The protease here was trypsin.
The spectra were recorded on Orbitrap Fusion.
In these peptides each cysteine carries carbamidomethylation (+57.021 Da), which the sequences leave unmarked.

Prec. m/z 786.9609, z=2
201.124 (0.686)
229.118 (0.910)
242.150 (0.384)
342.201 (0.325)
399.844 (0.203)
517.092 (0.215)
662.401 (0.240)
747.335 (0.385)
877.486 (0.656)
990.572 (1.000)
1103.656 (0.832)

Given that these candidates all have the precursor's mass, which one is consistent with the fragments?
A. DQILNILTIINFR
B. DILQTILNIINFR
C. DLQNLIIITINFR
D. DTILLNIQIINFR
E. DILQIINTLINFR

Result: E, DILQIINTLINFR.

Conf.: very high
Peak annotations: 201.124 a2 | 229.118 b2 | 242.150 int(LQ) | 342.201 b3 | 662.401 y5 | 877.486 y7 | 990.572 y8 | 1103.656 y9